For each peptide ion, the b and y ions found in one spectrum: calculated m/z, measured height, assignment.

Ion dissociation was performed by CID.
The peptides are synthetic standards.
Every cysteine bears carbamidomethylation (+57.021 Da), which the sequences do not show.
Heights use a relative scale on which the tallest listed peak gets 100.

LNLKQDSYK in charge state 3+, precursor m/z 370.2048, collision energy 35
> 147.113  2 [y(1)]
> 228.134  19 [b(2)]
> 235.160  1 [b(4)^2]
> 256.621  1 [y(4)^2]
> 299.190  1 [b(5)^2]
> 310.176  3 [y(2)]
> 320.650  2 [y(5)^2]
> 341.218  4 [b(3)]
> 356.703  3 [b(6)^2]
> 384.698  13 [y(6)^2]
> 397.208  6 [y(3)]
> 441.240  100 [y(7)^2]
> 469.313  4 [b(4)]
> 481.751  6 [b(8)^2]
> 498.261  62 [y(8)^2]
> 512.235  6 [y(4)]
> 640.294  3 [y(5)]

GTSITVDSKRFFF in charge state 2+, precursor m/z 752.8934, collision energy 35
> 313.155  12 [y(2)]
> 460.223  12 [y(3)]
> 473.743  8 [y(7)^2]
> 523.277  29 [y(8)^2]
> 559.309  12 [b(6)]
> 573.801  33 [y(9)^2]
> 596.820  17 [b(11)^2]
> 616.324  42 [y(4)]
> 630.343  17 [y(10)^2]
> 670.354  50 [b(12)^2]
> 673.859  50 [y(11)^2]
> 674.336  46 [b(7)]
> 744.419  46 [y(5)]
> 831.451  62 [y(6)]
> 889.463  8 [b(9)]
> 946.478  100 [y(7)]
> 1045.547  71 [y(8)]
> 1146.594  67 [y(9)]
> 1192.632  4 [b(11)]
> 1259.678  8 [y(10)]

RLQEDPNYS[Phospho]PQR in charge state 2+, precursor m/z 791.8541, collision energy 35
> 400.230  18 [y(3)]
> 527.294  6 [b(4)]
> 528.711  2 [y(8)^2]
> 567.229  6 [y(4)]
> 642.321  100 [b(5)]
> 713.804  1 [y(11)^2]
> 730.292  2 [y(5)]
> 844.335  15 [y(6)]
> 853.416  2 [b(7)]
> 941.388  45 [y(7)]
> 1016.480  4 [b(8)]
> 1056.415  2 [y(8)]
> 1408.589  2 [b(11)]